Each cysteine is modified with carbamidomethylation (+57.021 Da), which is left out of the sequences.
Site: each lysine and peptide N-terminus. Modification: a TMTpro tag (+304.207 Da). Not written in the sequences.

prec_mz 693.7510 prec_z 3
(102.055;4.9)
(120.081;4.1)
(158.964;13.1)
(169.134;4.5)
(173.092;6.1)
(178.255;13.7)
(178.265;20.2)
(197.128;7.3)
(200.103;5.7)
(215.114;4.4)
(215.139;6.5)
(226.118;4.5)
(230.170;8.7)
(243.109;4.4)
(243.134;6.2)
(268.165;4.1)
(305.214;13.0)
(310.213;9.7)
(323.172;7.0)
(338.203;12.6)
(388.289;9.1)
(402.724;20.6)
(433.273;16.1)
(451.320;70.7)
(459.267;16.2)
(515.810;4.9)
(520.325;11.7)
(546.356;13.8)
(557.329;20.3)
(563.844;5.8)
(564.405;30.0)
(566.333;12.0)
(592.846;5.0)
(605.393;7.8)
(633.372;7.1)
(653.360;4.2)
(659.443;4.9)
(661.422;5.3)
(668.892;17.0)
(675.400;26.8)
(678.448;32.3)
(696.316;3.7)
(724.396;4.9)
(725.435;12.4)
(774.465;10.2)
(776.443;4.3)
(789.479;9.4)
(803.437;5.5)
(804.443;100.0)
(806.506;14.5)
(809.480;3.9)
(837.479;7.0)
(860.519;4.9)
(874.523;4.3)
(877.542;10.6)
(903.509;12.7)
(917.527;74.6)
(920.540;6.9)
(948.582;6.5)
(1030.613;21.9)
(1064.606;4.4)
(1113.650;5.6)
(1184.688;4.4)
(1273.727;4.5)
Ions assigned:
- Imm-E, 102.055
- int. TA, 173.092
- int. IT-H2O, 197.128
- int. AQ, 200.103
- int. QN-CO, 215.114
- int. IT, 215.139
- int. QN, 243.109
- int. LE, 243.134
- cleaved tag, 305.214
- b1, 433.273
- y1, 451.320
- b2, 546.356
- y2, 564.405
- y3-NH3, 661.422
- b3, 675.400
- y3, 678.448
- a4, 776.443
- y4-NH3, 789.479
- b4, 804.443
- y4, 806.506
- y5-NH3, 860.519
- y5, 877.542
- b5, 917.527
- y6, 948.582
- b6, 1030.613
- b7-H2O, 1113.650
- b8-H2O, 1184.688
- b9, 1273.727
Peptide call: QLEELITAAQNLK 99%
Formula: C80[13C]14H161N19[15N]4O28; Calculated mass: 2078.2233 Da; Mass error: +3.8 ppm; Explained intensity: 61%; Bonds covered: 12 of 12; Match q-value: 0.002; Observed mass: 2078.231 Da; Stretches of unproven order: none

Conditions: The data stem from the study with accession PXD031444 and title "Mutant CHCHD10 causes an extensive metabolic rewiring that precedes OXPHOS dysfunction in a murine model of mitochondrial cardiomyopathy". In terms of species, the sample is from Mus musculus. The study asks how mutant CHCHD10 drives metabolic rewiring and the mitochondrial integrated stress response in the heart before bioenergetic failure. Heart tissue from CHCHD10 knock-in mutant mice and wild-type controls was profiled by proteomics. Recorded for this sample: material: heart. Digestion of the proteins employed trypsin. Spectra were acquired by HCD fragmentation; the instrument was Orbitrap Fusion Lumos.